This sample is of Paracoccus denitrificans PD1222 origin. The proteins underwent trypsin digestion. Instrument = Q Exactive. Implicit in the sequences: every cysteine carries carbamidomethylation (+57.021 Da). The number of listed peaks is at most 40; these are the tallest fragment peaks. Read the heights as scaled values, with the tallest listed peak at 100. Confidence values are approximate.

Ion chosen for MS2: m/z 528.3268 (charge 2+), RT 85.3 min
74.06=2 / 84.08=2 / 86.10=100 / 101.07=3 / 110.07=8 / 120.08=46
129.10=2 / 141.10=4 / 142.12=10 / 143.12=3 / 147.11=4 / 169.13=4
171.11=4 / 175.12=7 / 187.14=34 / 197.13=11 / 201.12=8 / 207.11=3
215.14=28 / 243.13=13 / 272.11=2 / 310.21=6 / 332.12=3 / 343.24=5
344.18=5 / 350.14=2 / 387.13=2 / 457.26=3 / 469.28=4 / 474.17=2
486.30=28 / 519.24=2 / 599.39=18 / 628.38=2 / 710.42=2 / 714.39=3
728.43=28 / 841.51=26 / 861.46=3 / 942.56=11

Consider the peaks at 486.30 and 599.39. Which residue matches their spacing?
Subtraction gives 113.09, which matches the residue mass of leucine or isoleucine (L/I) (113.08).

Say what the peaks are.
175.12 y1 +R, 486.30 y4 +PLT, 599.39 y5 +L, 728.43 y6 +E, 841.51 y7 +I, 942.56 y8 +T, 215.14 b2 +IT, 457.26 b4 +IE, 469.28 y4-NH3, 710.42 y6-H2O, 197.13 b2-H2O, 310.21 b3-H2O, 187.14 a2, 243.13 int(IE), 344.18 int(TIE), 74.06 imm T, 86.10 imm L/I

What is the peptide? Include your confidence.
{"ITIELPLTR": "secure"}

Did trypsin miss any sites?
None were missed.

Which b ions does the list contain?
b2 and b4.

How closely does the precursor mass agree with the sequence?
The calculated m/z comes out at 528.3266, for an error of +0.4 ppm.